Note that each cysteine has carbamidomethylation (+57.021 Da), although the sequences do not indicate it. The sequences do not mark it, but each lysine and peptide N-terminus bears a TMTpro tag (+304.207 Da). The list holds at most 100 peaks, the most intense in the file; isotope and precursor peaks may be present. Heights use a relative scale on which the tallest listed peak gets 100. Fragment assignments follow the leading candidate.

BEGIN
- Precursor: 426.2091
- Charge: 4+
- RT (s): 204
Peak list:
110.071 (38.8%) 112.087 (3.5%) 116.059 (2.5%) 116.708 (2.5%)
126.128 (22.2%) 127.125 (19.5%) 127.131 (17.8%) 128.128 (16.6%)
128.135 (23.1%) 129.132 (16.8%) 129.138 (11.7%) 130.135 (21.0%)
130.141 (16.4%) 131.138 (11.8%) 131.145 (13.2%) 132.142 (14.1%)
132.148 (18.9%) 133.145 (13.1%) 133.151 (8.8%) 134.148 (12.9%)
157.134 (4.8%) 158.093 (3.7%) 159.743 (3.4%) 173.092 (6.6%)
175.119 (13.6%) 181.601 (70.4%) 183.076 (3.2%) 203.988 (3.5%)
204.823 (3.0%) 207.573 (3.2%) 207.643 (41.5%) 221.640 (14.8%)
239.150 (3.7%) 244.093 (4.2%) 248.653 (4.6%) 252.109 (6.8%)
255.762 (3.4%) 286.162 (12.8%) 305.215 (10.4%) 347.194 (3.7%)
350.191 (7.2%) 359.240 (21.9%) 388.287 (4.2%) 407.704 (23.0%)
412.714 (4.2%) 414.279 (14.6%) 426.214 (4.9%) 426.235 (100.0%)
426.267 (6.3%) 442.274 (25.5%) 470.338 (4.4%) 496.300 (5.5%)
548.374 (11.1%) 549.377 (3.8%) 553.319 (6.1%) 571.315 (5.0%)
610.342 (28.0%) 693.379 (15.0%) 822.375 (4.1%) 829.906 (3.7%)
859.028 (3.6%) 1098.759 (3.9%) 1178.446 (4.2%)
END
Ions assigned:
y1 +R	175.119
y3 +AI	359.240
y4 +H	496.300
y4^2	248.653
y5 +G	553.319
y6 +G	610.342
b1 +H	442.274
b1^2	221.640
b2 +E	571.315
b2^2	286.162
b4^2 +AG	350.191
b5^2 +D	407.704
y1-NH3	158.093
y7-CH4SO	693.379
a1	414.279
internal AGD	244.093
internal GGH	252.109
Imm-H	110.071
Imm-R-NH3	112.087
whole tag	305.215
reporter	126.128
reporter	127.125
reporter	127.131
reporter	128.128
reporter	128.135
reporter	129.132
reporter	129.138
reporter	130.135
reporter	130.141
reporter	131.138
reporter	131.145
reporter	132.142
reporter	132.148
reporter	133.145
reporter	133.151
reporter	134.148
Likeliest peptide: HEAGDMM(+15.99)GGHAIR
Confidence: 50%
Close rivals: HEAGDM(+15.99)MGGHAIR, probability 50%
The doubt is over which residue is modified.
Protein match: Cathepsin B (Ctsb, P10605)
Location: 269-281
Taxon: Mus musculus
Measured neutral mass: 1700.807 Da

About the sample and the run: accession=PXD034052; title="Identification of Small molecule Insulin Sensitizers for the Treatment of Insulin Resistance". Sample source (organism): Mus musculus. The sample: multiplex: pooled TMTpro-16plex channels of mixed experimental conditions. Digestion was done with trypsin. Acquisition: HCD on Orbitrap Eclipse.